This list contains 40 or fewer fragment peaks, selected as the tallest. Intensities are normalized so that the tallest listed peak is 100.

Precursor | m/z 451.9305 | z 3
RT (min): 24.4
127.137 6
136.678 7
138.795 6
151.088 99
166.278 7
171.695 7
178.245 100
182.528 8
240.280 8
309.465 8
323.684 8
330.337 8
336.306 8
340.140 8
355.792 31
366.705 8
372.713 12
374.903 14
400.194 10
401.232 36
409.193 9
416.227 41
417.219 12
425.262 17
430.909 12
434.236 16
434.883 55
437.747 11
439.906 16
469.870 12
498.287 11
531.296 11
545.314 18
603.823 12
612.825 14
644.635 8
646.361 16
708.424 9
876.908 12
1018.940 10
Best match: RMLPPLTKNQR
Probability: 0.99
Modified residues: none
Elemental formula: C58H104N20O15S
Calculated mass: 1352.7711 Da
Precursor error: -1.0 ppm
Share of listed intensity explained: 17%
Source protein: Interferon regulatory factor 1 (IRF1, P10914)
Protein positions: 110-120
Explained peaks:
127.137 6 (?)
136.678 7 (?)
138.795 6 (?)
151.088 99 (?)
166.278 7 (?)
171.695 7 (?)
178.245 100 (?)
182.528 8 (?)
240.280 8 (?)
309.465 8 (?)
323.684 8 (y5^2+)
330.337 8 (?)
336.306 8 (?)
340.140 8 (?)
355.792 31 (?)
366.705 8 (?)
372.713 12 (?)
374.903 14 (?)
400.194 10 (y3-NH3)
401.232 36 (b3)
409.193 9 (?)
416.227 41 (?)
417.219 12 (y3)
425.262 17 (?)
430.909 12 (?)
434.236 16 (?)
434.883 55 (?)
437.747 11 (?)
439.906 16 (?)
469.870 12 (?)
498.287 11 (b4)
531.296 11 (?)
545.314 18 (y4)
603.823 12 (?)
612.825 14 (?)
644.635 8 (?)
646.361 16 (y5)
708.424 9 (b6)
876.908 12 (?)
1018.940 10 (?)

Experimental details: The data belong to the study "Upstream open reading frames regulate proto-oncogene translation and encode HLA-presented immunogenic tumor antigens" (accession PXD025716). The sample originates from Homo sapiens. Sample conditions: material: CD34-enriched hematopoietic progenitor cells from mobilized blood; clinical group: benign (no hematological malignancy); extract: HLA class I peptides (W6/32 immunoaffinity); method: nano-LC-MS/MS, Orbitrap Fusion Lumos, CID, positive. Enzyme: none (no digestion step). The technique used to fragment the peptides was CID.